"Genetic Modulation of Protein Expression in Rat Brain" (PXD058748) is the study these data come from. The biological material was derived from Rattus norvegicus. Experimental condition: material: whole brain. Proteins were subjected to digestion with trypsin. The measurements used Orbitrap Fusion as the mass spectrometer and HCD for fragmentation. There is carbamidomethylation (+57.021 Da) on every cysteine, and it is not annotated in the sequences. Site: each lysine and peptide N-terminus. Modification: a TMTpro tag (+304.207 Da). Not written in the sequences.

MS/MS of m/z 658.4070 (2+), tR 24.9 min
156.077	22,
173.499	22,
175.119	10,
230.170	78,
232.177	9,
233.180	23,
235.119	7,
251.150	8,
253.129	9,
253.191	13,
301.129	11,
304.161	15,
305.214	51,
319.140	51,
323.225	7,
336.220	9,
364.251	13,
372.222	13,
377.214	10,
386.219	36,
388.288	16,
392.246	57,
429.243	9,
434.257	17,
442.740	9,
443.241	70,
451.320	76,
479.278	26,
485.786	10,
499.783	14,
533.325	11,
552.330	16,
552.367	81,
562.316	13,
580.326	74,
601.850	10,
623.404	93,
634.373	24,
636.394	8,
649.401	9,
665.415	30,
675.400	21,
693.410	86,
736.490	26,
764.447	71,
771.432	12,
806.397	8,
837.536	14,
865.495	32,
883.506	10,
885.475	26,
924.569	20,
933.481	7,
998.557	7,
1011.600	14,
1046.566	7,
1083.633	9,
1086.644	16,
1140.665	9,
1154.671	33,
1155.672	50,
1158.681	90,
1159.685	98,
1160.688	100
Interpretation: SSTIATK [99%]
Formula: C45[13C]14H104N10[15N]4O18
Theoretical neutral mass: 1314.8004 Da
Bonds covered: 6 of 6
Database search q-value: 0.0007
Measured neutral mass: 1314.799 Da
Order not fixed by the main ion series: none
Peak annotations:
156.077	22 (?),
173.499	22 (?),
175.119	10 (?),
230.170	78 (?),
232.177	9 (?),
233.180	23 (?),
235.119	7 (?),
251.150	8 (?),
253.129	9 (?),
253.191	13 (?),
301.129	11 (?),
304.161	15 (?),
305.214	51 (cleaved tag),
319.140	51 (?),
323.225	7 (?),
336.220	9 (?),
364.251	13 (a1),
372.222	13 (?),
377.214	10 (?),
386.219	36 (?),
388.288	16 (?),
392.246	57 (b1),
429.243	9 (?),
434.257	17 (?),
442.740	9 (?),
443.241	70 (?),
451.320	76 (y1),
479.278	26 (b2),
485.786	10 (?),
499.783	14 (?),
533.325	11 (?),
552.330	16 (a3),
552.367	81 (y2),
562.316	13 (b3-H2O),
580.326	74 (b3),
601.850	10 (?),
623.404	93 (y3),
634.373	24 (?),
636.394	8 (?),
649.401	9 (precursor-H2O^2),
665.415	30 (a4),
675.400	21 (b4-H2O),
693.410	86 (b4),
736.490	26 (y4),
764.447	71 (b5),
771.432	12 (?),
806.397	8 (?),
837.536	14 (y5),
865.495	32 (b6),
883.506	10 (?),
885.475	26 (?),
924.569	20 (y6),
933.481	7 (?),
998.557	7 (?),
1011.600	14 (?),
1046.566	7 (?),
1083.633	9 (?),
1086.644	16 (?),
1140.665	9 (?),
1154.671	33 (?),
1155.672	50 (?),
1158.681	90 (?),
1159.685	98 (?),
1160.688	100 (?)